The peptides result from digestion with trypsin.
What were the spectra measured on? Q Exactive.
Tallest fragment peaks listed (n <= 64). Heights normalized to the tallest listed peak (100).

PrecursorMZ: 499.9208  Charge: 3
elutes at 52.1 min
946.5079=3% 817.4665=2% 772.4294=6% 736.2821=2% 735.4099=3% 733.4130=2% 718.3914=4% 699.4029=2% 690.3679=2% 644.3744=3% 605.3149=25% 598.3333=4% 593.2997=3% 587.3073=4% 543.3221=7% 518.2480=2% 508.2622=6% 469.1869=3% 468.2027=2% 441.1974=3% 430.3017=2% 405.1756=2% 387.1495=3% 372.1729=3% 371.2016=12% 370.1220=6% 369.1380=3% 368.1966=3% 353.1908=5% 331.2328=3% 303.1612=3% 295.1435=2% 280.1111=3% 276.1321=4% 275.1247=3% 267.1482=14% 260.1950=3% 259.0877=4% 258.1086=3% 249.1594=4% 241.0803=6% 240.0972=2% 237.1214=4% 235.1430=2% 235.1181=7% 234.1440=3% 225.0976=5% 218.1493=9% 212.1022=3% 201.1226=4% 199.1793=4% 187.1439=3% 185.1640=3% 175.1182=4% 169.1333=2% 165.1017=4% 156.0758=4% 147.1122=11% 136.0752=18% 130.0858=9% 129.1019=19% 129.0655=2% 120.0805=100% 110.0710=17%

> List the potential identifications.
1) FFQEEVLPHHSK (confidence 0.99)

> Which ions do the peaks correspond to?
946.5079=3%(y8) 817.4665=2%(y7) 772.4294=6%(?) 736.2821=2%(?) 735.4099=3%(?) 733.4130=2%(?) 718.3914=4%(y6) 699.4029=2%(?) 690.3679=2%(?) 644.3744=3%(?) 605.3149=25%(y5) 598.3333=4%(?) 593.2997=3%(y10-H2O^2) 587.3073=4%(y5-H2O) 543.3221=7%(?) 518.2480=2%(?) 508.2622=6%(y4) 469.1869=3%(?) 468.2027=2%(?) 441.1974=3%(?) 430.3017=2%(?) 405.1756=2%(internal FQE) 387.1495=3%(internal QEE) 372.1729=3%(?) 371.2016=12%(y3) 370.1220=6%(?) 369.1380=3%(internal QEE-H2O) 368.1966=3%(?) 353.1908=5%(y3-H2O) 331.2328=3%(?) 303.1612=3%(y5^2) 295.1435=2%(b2) 280.1111=3%(?) 276.1321=4%(internal FQ) 275.1247=3%(internal HH) 267.1482=14%(a2) 260.1950=3%(?) 259.0877=4%(?) 258.1086=3%(internal QE) 249.1594=4%(?) 241.0803=6%(?) 240.0972=2%(internal QE-H2O) 237.1214=4%(?) 235.1430=2%(?) 235.1181=7%(internal PH) 234.1440=3%(y2) 225.0976=5%(internal HS) 218.1493=9%(?) 212.1022=3%(?) 201.1226=4%(?) 199.1793=4%(?) 187.1439=3%(?) 185.1640=3%(?) 175.1182=4%(?) 169.1333=2%(?) 165.1017=4%(?) 156.0758=4%(?) 147.1122=11%(y1) 136.0752=18%(?) 130.0858=9%(y1-NH3) 129.1019=19%(y1-H2O) 129.0655=2%(?) 120.0805=100%(F immonium) 110.0710=17%(H immonium)

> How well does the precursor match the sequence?
-0.4 ppm, based on a calculated m/z of 499.9210.